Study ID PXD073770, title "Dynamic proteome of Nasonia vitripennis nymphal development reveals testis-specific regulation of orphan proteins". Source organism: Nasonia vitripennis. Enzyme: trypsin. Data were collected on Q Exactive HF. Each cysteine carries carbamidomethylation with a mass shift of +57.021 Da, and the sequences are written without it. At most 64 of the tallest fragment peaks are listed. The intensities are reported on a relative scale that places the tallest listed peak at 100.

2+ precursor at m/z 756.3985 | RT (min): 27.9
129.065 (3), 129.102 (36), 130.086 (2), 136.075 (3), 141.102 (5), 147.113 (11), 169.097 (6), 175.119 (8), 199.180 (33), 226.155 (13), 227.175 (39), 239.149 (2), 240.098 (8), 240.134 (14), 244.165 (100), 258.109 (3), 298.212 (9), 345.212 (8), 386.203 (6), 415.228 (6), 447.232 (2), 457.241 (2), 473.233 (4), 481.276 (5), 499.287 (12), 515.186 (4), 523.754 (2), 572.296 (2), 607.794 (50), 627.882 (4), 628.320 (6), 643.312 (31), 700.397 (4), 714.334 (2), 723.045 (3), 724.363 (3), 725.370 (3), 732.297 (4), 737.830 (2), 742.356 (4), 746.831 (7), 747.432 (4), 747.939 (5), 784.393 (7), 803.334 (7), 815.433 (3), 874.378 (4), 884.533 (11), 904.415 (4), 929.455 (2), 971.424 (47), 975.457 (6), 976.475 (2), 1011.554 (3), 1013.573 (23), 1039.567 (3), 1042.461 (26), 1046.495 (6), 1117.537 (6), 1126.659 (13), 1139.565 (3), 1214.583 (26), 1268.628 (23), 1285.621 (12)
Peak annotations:
mz,ion
129.10,y1-H2O
130.09,y1-NH3
141.10,internal AP-CO
147.11,y1
169.10,internal AP
199.18,a2
226.16,y2-H2O
227.18,b2
240.13,internal APA
244.17,y2
298.21,b3
473.23,y5
523.75,y10++
607.79,y12++
643.31,y13++
700.40,y7
815.43,y8
975.46,y9
1039.57,b10
1046.50,y10
1117.54,y11
1214.58,y12
1268.63,b13
1285.62,y13
Sequence: IIAPAACDKVGGDPK - 99%
Elemental formula: C65H110N18O21S | Monoisotopic mass: 1510.7814 Da | Mass error: +0.7 ppm | Explained intensity: 62% | Backbone bonds with an ion: 10 of 14 | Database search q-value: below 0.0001 | Observed mass: 1510.782 Da | Residues whose order the peaks leave open: K9-V10, G11-D13